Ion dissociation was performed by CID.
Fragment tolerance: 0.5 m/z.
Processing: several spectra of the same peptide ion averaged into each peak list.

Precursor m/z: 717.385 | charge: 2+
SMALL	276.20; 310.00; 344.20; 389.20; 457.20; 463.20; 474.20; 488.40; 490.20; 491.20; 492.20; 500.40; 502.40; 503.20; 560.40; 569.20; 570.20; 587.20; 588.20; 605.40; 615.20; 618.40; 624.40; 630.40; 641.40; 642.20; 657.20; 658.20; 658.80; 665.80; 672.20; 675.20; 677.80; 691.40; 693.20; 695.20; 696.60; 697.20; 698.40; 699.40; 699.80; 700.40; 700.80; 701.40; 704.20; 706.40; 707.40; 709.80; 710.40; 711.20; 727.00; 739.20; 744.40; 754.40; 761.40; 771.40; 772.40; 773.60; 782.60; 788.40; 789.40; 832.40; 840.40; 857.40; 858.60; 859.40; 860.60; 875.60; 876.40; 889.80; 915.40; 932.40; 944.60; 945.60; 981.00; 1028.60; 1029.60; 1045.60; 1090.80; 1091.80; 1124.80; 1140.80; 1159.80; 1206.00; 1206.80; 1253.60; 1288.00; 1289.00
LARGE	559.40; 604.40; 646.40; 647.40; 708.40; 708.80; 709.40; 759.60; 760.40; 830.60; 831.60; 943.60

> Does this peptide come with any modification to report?
None to report.

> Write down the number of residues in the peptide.
It has 13 residues.

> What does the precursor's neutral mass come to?
The expression (m/z − 1.00728) × 2 evaluates to 1432.755 Da.

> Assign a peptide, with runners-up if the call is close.
NNDFIALSGLLEK
Est. probability: 0.99

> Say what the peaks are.
y2+ 276.20
b3+ 344.20
y3+ 389.20
a4+ 463.20
b4-NH3+ 474.20
b4+ 491.20
b4+ isotope 492.20
y4+ 502.40
y5+ 559.40
y5+ isotope 560.40
b5-NH3+ 587.20
b5-NH3+ isotope 588.20
b5+ 604.40
b5+ isotope 605.40
y6+ 646.40
y6+ isotope 647.40
b6+ 675.20
precursor-H2O++ 708.80
y7+ 759.60
b7-NH3+ 771.40
b7-NH3+ isotope 772.40
b7+ 788.40
b7+ isotope 789.40
y8+ 830.60
y8+ isotope 831.60
b8-H2O+ 857.40
b8+ 875.60
b8+ isotope 876.40
b9-NH3+ 915.40
b9+ 932.40
y9+ 943.60
y9+ isotope 944.60
b10-NH3+ 1028.60
b10-NH3+ isotope 1029.60
b10+ 1045.60
y10+ 1090.80
y10+ isotope 1091.80
b11-H2O+ 1140.80

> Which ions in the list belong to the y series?
y2, y3, y4, y5, y6, y7, y8, y9 and y10.

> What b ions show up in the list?
b3, b4, b5, b6, b7, b8, b9 and b10.

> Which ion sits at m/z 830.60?
m/z 830.60 corresponds to y8+, i.e. the last 8 residues (ALSGLLEK), charge 1+.